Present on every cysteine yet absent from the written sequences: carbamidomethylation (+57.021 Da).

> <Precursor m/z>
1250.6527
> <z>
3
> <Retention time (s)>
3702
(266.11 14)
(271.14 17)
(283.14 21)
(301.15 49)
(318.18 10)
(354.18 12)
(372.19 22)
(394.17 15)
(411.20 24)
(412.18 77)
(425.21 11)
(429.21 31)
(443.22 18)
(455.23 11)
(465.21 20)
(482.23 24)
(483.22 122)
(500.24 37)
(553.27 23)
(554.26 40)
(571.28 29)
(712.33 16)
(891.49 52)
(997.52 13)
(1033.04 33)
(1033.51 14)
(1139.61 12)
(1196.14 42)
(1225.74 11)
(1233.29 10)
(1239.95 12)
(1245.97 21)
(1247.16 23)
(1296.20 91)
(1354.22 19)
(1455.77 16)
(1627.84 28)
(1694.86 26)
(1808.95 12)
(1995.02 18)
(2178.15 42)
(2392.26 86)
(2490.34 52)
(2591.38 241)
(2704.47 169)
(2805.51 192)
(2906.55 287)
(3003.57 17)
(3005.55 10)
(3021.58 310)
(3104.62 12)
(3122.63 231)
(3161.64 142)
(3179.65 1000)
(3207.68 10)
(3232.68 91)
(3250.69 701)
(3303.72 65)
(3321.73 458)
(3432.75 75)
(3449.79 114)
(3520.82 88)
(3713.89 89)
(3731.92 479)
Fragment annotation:
891.49  y(6)
1694.86  y(14)
997.52  y(16)++ +WL
1033.04  y(17)++ +A
2178.15  y(18) +L
1196.14  y(20)++ +NV
2490.34  y(21) +V
2591.38  y(22) +T
1296.20  y(22)++
2704.47  y(23) +I
2805.51  y(24) +T
2906.55  y(25) +T
3021.58  y(26) +D
3122.63  y(27) +T
3179.65  y(28) +G
3250.69  y(29) +A
3321.73  y(30) +A
3449.79  y(31) +Q
3520.82  y(32) +A
301.15  b(3) +QTA
429.21  b(4) +Q
500.24  b(5) +A
571.28  b(6) +A
3003.57  y(26)-H2O
3104.62  y(27)-H2O
3161.64  y(28)-H2O
3232.68  y(29)-H2O
3303.72  y(30)-H2O
3432.75  y(31)-NH3
283.14  b(3)-H2O
411.20  b(4)-H2O
412.18  b(4)-NH3
482.23  b(5)-H2O
483.22  b(5)-NH3
553.27  b(6)-H2O
554.26  b(6)-NH3
712.33  b(8)-NH3
271.14  internal AQA
372.19  internal TAQA
Possible peptides:
1. QTAQAAGTDTTITVNVLAWLYAAVINGDRWFLNR - confident
Modified residues: none
Precursor error: +1.0 ppm
Matched intensity: 84%
Backbone bonds with an ion: 18 of 33
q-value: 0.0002
Neutral mass: 3748.936 Da
Order not shown by the fragments: Q1-T2, N15-V16, W19-L20, Y21-D28, R29-R34

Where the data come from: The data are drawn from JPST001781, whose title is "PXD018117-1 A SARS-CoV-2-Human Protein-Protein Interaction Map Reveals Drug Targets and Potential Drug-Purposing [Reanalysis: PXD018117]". Enzyme used for proteolysis: trypsin. Source instrument: Q Exactive Plus.